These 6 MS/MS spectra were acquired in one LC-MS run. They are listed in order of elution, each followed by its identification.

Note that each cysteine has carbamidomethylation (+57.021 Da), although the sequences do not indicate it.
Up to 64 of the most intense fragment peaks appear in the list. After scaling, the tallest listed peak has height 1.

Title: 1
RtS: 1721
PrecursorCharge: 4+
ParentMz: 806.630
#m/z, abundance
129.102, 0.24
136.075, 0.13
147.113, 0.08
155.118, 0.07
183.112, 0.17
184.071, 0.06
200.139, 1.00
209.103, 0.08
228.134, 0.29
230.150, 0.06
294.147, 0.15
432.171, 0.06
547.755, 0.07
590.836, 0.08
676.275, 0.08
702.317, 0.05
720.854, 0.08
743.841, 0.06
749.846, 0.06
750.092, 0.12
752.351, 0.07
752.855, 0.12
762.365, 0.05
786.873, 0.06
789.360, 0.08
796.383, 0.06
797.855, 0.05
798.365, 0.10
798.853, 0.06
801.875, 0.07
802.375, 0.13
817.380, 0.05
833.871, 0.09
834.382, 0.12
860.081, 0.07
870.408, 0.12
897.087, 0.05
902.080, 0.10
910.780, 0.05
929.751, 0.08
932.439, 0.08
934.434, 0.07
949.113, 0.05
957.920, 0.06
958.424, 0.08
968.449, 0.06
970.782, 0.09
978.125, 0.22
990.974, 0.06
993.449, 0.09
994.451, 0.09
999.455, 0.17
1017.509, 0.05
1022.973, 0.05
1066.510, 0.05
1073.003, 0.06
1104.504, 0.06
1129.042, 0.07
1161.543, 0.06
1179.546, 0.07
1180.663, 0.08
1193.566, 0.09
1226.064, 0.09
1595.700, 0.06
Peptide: NLSDSEKELYIQHAKEDETRYHNEM[+15.9949]K
Reliability: 99%
Precursor neutral mass: 3222.491 Da
Fragment matches: 200.139 = a(2)+; 228.134 = b(2)+; 129.102 = y(1)-H2O+; 999.455 = y(24)+++; 294.147 = y(2)+; 136.075 = Imm-Y; 802.375 = p-NH3++++; 750.092 = y(24)++++ iso1; 798.365 = y(12)++; 833.871 = y(13)++; 994.451 = y(7)+ iso1; 993.449 = y(7)+; 958.424 = y(15)-NH3++ iso1; 209.103 = int. HA; 147.113 = y(1)+; 789.360 = y(12)-H2O++; 860.081 = y(20)+++; 547.755 = y(8)++; 1179.546 = b(10)+; 934.434 = b(23)+++; 801.875 = y(13)-CH4SO++; 796.383 = b(20)+++; 230.150 = y(2)-CH4SO+; 1595.700 = y(12)+; 957.920 = y(15)-NH3++; 1161.543 = b(10)-H2O+; 1104.504 = y(17)++; 749.846 = y(24)++++; 990.974 = y(16)-CH4SO++; 817.380 = y(19)+++; 1022.973 = y(16)++

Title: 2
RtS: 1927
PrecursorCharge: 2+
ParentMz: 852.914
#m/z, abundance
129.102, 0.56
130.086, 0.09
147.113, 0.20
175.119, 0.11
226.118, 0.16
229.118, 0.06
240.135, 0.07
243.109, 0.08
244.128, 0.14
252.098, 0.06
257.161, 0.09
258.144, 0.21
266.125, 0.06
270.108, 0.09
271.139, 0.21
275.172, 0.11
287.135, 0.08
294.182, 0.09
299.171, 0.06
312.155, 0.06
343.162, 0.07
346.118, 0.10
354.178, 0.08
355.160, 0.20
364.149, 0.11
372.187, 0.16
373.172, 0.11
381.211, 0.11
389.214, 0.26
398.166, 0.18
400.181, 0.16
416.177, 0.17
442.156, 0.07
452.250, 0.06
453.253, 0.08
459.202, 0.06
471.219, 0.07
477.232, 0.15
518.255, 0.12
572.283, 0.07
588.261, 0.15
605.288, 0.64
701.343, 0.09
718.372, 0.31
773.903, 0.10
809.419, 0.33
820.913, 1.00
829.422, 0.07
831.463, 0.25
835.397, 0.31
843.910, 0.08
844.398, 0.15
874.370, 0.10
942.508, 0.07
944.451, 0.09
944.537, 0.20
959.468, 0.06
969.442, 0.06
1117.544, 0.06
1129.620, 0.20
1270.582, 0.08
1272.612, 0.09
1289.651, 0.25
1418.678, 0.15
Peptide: [+43.0058]-DKECGQLLISENQK
Reliability: 99%
Precursor neutral mass: 1703.813 Da
Fragment matches: 605.288 = y(5)+; 129.102 = y(1)-H2O+; 718.372 = y(6)+; 389.214 = y(3)+; 831.463 = y(7)+; 1289.651 = y(11)+; 258.144 = y(2)-NH3+; 1129.620 = y(10)+; 944.537 = y(8)+; 147.113 = y(1)+; 398.166 = b(3)-H2O+; 416.177 = b(3)+; 372.187 = y(3)-NH3+; 844.398 = p-NH3++; 588.261 = y(5)-NH3+; 518.255 = y(4)+; 275.172 = y(2)+; 874.370 = b(7)+; 773.903 = y(13)++; 346.118 = int. CGQ; 270.108 = b(2)-NH3+; 701.343 = y(6)-NH3+; 257.161 = y(2)-H2O+; 130.086 = y(1)-NH3+; 243.109 = int. NQ; 843.910 = p-H2O++; 287.135 = b(2)+; 459.202 = int. CGQL; 299.171 = int. GQL; 969.442 = b(8)-H2O+

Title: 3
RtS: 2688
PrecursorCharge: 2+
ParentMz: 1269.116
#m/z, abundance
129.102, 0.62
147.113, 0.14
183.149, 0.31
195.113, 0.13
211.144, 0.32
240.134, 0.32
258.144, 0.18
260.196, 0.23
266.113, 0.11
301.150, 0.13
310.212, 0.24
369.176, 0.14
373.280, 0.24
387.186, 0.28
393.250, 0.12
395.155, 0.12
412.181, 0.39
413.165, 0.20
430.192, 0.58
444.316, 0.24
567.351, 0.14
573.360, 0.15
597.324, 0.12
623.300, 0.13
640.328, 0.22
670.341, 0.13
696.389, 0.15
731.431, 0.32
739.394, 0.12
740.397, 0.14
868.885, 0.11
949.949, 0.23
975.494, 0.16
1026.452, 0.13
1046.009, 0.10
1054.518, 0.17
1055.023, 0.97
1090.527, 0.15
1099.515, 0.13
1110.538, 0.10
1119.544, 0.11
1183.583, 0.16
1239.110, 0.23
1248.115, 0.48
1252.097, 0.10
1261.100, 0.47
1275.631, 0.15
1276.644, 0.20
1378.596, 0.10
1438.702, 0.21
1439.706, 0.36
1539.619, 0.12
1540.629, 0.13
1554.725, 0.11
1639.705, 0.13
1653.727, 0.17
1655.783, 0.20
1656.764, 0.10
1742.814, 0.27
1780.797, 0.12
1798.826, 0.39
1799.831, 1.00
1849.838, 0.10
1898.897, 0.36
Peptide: [+43.0058]-EKEPIVGSTDYGKDEDSAEALLK
Reliability: 99%
Precursor neutral mass: 2536.217 Da
Fragment matches: 129.102 = y(1)-H2O+; 430.192 = b(3)+; 1798.826 = y(17)+; 412.181 = b(3)-H2O+; 1439.706 = y(13)+ iso1; 731.431 = y(7)+; 444.316 = y(4)+; 373.280 = y(3)+; 310.212 = int. PIV; 260.196 = y(2)+; 640.328 = b(5)+; 1438.702 = y(13)+; 413.165 = b(3)-NH3+; 1276.644 = y(12)+ iso1; 1054.518 = y(20)++; 975.494 = y(9)+; 1275.631 = y(12)+; 1090.527 = y(10)+; 573.360 = y(5)+; 147.113 = y(1)+; 623.300 = b(5)-NH3+; 301.150 = b(2)+; 1099.515 = b(10)+; 739.394 = b(6)+; 1046.009 = y(20)-NH3++; 1110.538 = y(21)-NH3++

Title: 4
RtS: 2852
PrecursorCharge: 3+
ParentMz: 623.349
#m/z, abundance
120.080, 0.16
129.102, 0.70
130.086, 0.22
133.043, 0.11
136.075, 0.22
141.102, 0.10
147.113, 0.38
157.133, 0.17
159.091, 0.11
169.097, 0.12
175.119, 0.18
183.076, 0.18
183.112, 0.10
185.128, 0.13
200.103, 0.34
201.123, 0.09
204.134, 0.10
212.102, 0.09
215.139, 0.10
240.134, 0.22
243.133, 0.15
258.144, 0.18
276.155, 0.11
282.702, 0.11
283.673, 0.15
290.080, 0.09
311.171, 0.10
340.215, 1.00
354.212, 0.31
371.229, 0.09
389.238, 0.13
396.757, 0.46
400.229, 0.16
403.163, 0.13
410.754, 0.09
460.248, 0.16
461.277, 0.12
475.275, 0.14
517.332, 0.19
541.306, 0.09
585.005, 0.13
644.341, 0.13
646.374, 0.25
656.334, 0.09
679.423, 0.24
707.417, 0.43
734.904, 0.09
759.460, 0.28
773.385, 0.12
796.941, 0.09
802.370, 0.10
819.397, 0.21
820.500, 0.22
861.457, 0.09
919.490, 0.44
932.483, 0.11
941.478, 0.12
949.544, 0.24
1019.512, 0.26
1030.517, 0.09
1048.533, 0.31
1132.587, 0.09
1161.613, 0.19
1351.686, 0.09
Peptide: DKRPPILECLEKLEK
Reliability: 99%
Precursor neutral mass: 1867.025 Da
Fragment matches: 129.102 = y(1)-H2O+; 919.490 = y(7)+; 707.417 = b(6)+; 147.113 = y(1)+; 1048.533 = y(8)+; 354.212 = b(6)++; 759.460 = y(6)+; 646.374 = y(5)+; 679.423 = a(6)+; 949.544 = b(8)+; 820.500 = b(7)+; 130.086 = y(1)-NH3+; 1161.613 = y(9)+; 517.332 = y(4)+; 258.144 = y(2)-H2O+; 460.248 = y(7)++; 400.229 = b(3)+; 243.133 = int. LE; 475.275 = b(8)++; 585.005 = y(14)+++; 403.163 = int. LEC; 389.238 = y(3)+; 276.155 = y(2)+; 133.043 = Imm-C(cam); 215.139 = int. LE-CO; 371.229 = y(3)-H2O+; 796.941 = b(13)++; 1030.517 = y(8)-H2O+; 734.904 = y(12)++; 410.754 = b(7)++; 861.457 = b(14)++; 290.080 = int. EC

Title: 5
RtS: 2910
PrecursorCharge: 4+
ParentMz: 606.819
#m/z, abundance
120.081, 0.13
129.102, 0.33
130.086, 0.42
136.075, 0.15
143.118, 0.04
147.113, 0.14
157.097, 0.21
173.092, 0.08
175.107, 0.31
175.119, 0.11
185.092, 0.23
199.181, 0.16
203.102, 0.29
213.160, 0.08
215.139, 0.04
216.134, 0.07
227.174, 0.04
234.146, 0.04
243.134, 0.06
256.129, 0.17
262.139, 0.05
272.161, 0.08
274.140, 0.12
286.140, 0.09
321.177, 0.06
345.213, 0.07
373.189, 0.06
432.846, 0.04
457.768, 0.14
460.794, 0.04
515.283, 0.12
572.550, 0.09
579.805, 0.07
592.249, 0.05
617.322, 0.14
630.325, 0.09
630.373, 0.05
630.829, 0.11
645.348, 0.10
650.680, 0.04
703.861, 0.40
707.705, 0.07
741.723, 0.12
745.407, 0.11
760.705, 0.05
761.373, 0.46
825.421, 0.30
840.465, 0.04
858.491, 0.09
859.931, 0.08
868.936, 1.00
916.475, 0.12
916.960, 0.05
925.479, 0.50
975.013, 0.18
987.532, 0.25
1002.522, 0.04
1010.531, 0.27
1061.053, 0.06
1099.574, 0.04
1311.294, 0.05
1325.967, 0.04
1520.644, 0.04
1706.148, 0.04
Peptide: TTTTAVISKDFTEDRIWLNGR
Reliability: 99%
Precursor neutral mass: 2423.247 Da
Fragment matches: 868.936 = y(14)++; 925.479 = y(15)++; 761.373 = y(12)++; 703.861 = y(11)++; 175.107 = a(2)+; 825.421 = y(13)++; 203.102 = b(2)+; 1010.531 = y(17)++; 185.092 = b(2)-H2O+; 975.013 = y(16)++; 256.129 = int. TTA-H2O; 457.768 = y(7)++; 617.322 = y(15)+++; 120.081 = Imm-F; 515.283 = y(8)++; 274.140 = int. TTA; 916.475 = y(15)-H2O++; 630.829 = y(10)++ iso1; 175.119 = y(1)+; 645.348 = y(5)+; 286.140 = b(3)-H2O+; 630.325 = y(10)++; 173.092 = int. TA; 859.931 = y(14)-H2O++; 272.161 = int. TAV; 213.160 = int. VI; 216.134 = int. SK; 707.705 = y(18)+++; 579.805 = y(9)++; 1061.053 = y(18)++; 916.960 = y(15)-NH3++

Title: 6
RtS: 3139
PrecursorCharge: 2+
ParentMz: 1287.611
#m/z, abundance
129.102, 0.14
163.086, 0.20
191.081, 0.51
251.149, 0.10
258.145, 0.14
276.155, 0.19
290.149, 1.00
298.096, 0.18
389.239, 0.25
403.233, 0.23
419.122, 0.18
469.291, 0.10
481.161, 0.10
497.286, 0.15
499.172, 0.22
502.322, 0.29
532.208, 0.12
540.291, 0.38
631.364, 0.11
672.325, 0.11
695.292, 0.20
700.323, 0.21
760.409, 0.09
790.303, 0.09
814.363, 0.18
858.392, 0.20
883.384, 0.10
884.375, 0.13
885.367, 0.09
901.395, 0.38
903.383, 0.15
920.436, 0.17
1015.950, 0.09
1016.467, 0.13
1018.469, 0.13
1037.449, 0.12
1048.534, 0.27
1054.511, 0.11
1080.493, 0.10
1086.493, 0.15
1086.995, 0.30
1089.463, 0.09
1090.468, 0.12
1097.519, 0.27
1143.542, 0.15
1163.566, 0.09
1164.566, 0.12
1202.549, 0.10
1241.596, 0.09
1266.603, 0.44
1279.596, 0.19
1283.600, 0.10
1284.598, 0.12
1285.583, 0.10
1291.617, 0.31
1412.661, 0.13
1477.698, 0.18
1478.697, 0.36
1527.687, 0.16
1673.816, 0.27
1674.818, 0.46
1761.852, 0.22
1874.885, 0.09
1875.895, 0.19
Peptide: [+43.0058]-FVIHCNSPVWGADKCEELLEK
Reliability: 99%
Precursor neutral mass: 2573.207 Da
Fragment matches: 290.149 = b(2)+; 191.081 = b(1)+; 1674.818 = y(14)+ iso1; 540.291 = b(4)+; 901.395 = b(7)+; 1291.617 = y(11)+; 1086.995 = y(18)++ iso1; 502.322 = y(4)+; 1097.519 = b(9)+; 1048.534 = y(8)+; 1673.816 = y(14)+; 389.239 = y(3)+; 403.233 = b(3)+; 499.172 = int. HCNS; 700.323 = b(5)+; 163.086 = a(1)+; 276.155 = y(2)+; 1875.895 = y(16)+ iso1; 1477.698 = y(12)+; 814.363 = b(6)+; 419.122 = int. CEE; 298.096 = int. HC; 920.436 = y(7)+; 1086.493 = y(18)++; 129.102 = y(1)-H2O+; 258.145 = y(2)-H2O+; 884.375 = b(7)-NH3+; 1284.598 = b(10)+ iso1; 532.208 = int. CEEL; 1164.566 = y(9)+ iso1; 631.364 = y(5)+; 672.325 = a(5)+; 251.149 = int. IH; 1283.600 = b(10)+; 1080.493 = b(9)-NH3+; 883.384 = b(7)-H2O+; 760.409 = y(6)+; 1874.885 = y(16)+; 1163.566 = y(9)+

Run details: The biological material was derived from Homo sapiens. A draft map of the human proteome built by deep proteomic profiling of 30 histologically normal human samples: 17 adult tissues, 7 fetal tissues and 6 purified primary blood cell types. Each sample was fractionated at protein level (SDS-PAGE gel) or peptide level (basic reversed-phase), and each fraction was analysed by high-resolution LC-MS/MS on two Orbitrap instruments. Sample conditions: clinical group: histologically normal; time: fetal; material: testis; extract: basic reversed-phase peptide fractionation; method: basic reversed-phase fractionation, LTQ Orbitrap Elite; fraction: 11. The enzyme used for digestion was trypsin. Note that fragmentation was by HCD.